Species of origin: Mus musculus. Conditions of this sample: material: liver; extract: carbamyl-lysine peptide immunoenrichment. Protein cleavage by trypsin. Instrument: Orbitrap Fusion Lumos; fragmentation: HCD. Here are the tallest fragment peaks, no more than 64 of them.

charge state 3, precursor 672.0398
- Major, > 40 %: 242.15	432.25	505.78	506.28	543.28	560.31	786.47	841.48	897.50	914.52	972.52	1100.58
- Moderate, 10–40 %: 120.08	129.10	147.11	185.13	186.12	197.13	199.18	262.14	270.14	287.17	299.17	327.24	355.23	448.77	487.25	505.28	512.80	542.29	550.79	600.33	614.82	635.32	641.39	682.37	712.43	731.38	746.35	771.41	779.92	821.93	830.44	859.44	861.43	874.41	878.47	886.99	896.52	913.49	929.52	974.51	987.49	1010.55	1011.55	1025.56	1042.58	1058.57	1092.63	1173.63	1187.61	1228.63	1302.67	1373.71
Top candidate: AGLLTK(+57.02)AEMQQILQGLDK - fairly confident
Formula: C87H152N24O28S
Calculated monoisotopic mass: 2013.0929 Da
Matched intensity: 68%
Backbone bonds with an ion: 13 of 17
From protein: Argininosuccinate lyase (Asl, Q91YI0)
Location: 52-69
Precursor neutral mass: 2013.098 Da
Order not shown by the fragments: A1-L3, G15-L16
Fragment ions: y1 (147.11) | y2 (262.14) | y4 (432.25) | y5 (560.31) | y7 (786.47) | y8 (914.52) | y9 (1042.58) | y10 (1173.63) | y11 (1302.67) | y12 (1373.71) | y13++ (779.92) | y14++ (830.44) | y15++ (886.99) | b3 (242.15) | b4 (355.23) | b6 (641.39) | b7 (712.43) | b8 (841.48) | b9 (972.52) | b10 (1100.58) | b10++ (550.79) | b11 (1228.63) | b11++ (614.82) | y1-H2O (129.10) | y5-H2O (542.29) | y5-NH3 (543.28) | y8-H2O (896.52) | y8-NH3 (897.50) | y8-H2O++ (448.77) | y9-NH3 (1025.56) | y9-H2O++ (512.80) | y13-NH3++ (771.41) | y14-NH3++ (821.93) | y15-NH3++ (878.47) | a4 (327.24) | int TK(+57.02) (287.17) | int LQG (299.17) | int TK(+57.02)AE (487.25)